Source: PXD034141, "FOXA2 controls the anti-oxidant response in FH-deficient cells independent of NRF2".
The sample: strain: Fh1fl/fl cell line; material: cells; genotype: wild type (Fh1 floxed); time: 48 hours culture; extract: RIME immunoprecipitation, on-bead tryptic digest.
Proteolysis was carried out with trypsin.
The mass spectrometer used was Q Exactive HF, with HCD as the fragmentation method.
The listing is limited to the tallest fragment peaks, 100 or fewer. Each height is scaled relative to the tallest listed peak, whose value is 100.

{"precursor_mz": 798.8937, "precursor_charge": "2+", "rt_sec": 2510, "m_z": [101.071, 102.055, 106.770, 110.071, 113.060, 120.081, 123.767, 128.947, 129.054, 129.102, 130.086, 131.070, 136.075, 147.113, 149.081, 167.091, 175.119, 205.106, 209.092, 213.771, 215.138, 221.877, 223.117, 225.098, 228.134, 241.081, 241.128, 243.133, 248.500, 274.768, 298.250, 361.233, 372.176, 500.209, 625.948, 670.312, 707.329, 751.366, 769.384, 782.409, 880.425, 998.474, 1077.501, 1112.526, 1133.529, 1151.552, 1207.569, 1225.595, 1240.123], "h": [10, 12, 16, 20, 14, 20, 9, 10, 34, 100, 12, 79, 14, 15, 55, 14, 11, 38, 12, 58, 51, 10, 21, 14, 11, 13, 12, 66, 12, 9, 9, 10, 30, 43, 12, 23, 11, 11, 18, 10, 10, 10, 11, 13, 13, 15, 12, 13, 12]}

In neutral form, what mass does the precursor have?
1595.773 Da, from (m/z − 1.00728) × 2.

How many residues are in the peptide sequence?
The peptide is 14 residues long.

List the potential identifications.
IEELNTQVAVHSEQ, confident, 99%

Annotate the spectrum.
immonium Q 101.071, immonium E 102.055, immonium H 110.071, a(2) 215.138, b(2) 243.133, b(3) 372.176, y(4) 500.209, y(6) 670.312, y(7)-H2O 751.366, y(7) 769.384, y(8)-NH3 880.425, y(9) 998.474, y(10) 1112.526, y(11) 1225.595